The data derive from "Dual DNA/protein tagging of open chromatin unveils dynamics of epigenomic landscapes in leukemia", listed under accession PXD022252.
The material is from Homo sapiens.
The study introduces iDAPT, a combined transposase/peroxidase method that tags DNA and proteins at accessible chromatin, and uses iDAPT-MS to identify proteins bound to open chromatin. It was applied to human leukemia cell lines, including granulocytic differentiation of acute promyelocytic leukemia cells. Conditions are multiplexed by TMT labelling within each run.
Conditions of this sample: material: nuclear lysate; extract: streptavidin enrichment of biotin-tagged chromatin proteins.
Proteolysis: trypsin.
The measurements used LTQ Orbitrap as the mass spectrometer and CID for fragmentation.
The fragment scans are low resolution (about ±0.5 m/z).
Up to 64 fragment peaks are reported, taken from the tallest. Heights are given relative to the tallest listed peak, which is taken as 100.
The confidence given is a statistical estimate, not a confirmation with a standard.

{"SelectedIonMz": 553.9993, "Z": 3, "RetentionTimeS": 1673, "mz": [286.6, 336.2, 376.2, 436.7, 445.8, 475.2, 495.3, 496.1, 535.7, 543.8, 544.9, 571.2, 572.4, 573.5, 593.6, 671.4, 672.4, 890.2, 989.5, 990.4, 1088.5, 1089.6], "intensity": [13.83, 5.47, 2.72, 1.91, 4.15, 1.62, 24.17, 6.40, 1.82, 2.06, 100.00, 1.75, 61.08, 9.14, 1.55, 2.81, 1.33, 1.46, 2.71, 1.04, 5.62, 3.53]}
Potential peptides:
- [TMT6plex]-NM[Oxidation]VQTAVVPVK[TMT6plex]	99%
PTMs: a TMT 6/10/11-plex tag on the N-terminus, oxidation on M2 and a TMT 6/10/11-plex tag on K11; Formula: C68[13C]8H132N16[15N]2O20S; Precursor error: -2.1 ppm; Bonds covered: 4 of 10; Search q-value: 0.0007; From protein: Nuclear inhibitor of protein phosphatase 1 (PPP1R8, Q12972); Species: Homo sapiens; Precursor neutral mass: 1658.976 Da; Order not shown by the fragments: N1-A6, P9-V10
Fragment matches: b8++ = 544.9 | y3+ = 572.4 | b7++ = 495.3 | y3++ = 286.6 | y3+ iso1 = 573.5 | b8+ = 1088.5 | y4++ = 336.2 | b6++ = 445.8 | b8+ iso1 = 1089.6 | y4+ = 671.4 | y1+ = 376.2 | b7+ = 989.5 | y4+ iso1 = 672.4 | b7+ iso1 = 990.4